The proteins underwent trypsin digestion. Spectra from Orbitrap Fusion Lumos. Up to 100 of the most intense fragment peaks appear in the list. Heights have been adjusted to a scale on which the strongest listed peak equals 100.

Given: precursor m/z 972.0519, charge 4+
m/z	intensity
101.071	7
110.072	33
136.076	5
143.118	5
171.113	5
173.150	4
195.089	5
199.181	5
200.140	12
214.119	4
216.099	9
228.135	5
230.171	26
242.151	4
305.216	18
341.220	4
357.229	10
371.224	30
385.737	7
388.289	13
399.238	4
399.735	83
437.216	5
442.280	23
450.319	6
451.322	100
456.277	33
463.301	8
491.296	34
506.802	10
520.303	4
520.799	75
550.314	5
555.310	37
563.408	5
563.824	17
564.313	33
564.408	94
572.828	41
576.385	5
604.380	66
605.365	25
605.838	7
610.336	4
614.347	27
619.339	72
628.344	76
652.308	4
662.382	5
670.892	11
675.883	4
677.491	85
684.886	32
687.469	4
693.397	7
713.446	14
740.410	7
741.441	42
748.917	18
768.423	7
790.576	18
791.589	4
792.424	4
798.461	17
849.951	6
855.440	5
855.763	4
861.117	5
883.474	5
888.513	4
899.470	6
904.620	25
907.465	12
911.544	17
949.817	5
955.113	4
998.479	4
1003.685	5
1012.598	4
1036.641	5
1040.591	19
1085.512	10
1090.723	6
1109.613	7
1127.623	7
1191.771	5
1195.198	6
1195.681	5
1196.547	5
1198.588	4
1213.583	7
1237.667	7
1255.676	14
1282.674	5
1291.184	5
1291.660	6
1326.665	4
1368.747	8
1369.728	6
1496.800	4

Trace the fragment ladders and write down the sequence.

The precursor has m/z 972.0519 and charge 4+, which gives a neutral mass of 3884.178 Da.

y series, C-terminal residue first, counted from water plus a proton (19.018):
y1 451.322: +432.304 = K(+304.21)
y2 564.408: +113.086 = L/I
y3 677.491: +113.083 = L/I
y4 790.576: +113.085 = L/I
y5 904.620: +114.044 = N
y6 1003.685: +99.065 = V
y7 1090.723: +87.038 = S
y8 1191.771: +101.048 = T
From: last y ion; to: whole peptide (MH+); difference: 2693.41 = a gap, not read here

Starting from a proton (1.007), the b series reads from the N-terminus:
b1 491.296: +490.289 = W with the terminal +304.21
b2 604.380: +113.084 = L/I
b3 741.441: +137.061 = H
b4 798.461: +57.020 = G
b5 911.544: +113.083 = L/I
b6 1040.591: +129.047 = E
b7 1127.623: +87.032 = S
b8 1255.676: +128.053 = Q

Between the cleavages of b 1255.676 and y 1191.771, by the precursor mass: 1438.75 = a gap, not read here

Combined: (tmtpro)-WLHGLESQ[1438.75]TSVNLLLK(tmtpro). These steps give only the mass of each gap. Read L as L or I.

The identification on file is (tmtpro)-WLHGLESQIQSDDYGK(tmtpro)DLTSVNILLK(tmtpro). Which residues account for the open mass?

- IQSDDYGK(tmtpro)DL: calculated 1438.726, observed 1438.75
The whole peptide comes to 3884.151 Da, against 3884.178 measured.

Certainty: confident
Ion assignments: 101.071 is imm(Q), 110.072 is imm(H), 136.076 is imm(Y), 143.118 is int. GL-CO, 171.113 is int. GL, 195.089 is int. HG, 200.140 is int. NI-CO, 214.119 is int. VN, 216.099 is int. SQ, 228.135 is int. NI, 242.151 is int. QI, 305.216 is intact tag, 341.220 is int. NIL, 371.224 is b3++, 399.735 is b4++, 437.216 is int. HGLE, 451.322 is y1, 456.277 is b5++, 463.301 is a1, 491.296 is b1, 520.799 is b6++, 555.310 is b7-H2O++, 564.313 is b7++, 564.408 is y2, 576.385 is a2, 604.380 is b2, 605.365 is int. GK(tmtpro)D, 619.339 is b8-H2O++, 628.344 is b8++, 675.883 is b9-H2O++, 677.491 is y3, 684.886 is b9++, 713.446 is a3, 740.410 is b10-NH3++, 741.441 is b3, 748.917 is b10++, 768.423 is int. DYGK(tmtpro), 790.576 is y4, 798.461 is b4, 849.951 is b12++, 861.117 is b17+++, 904.620 is y5, 907.465 is b13++, 911.544 is b5, 955.113 is y12++, 1003.685 is y6, 1012.598 is a6, 1036.641 is y13++, 1040.591 is b6, 1090.723 is y7, 1109.613 is b7-H2O, 1127.623 is b7, 1191.771 is y8, 1237.667 is b8-H2O, 1255.676 is b8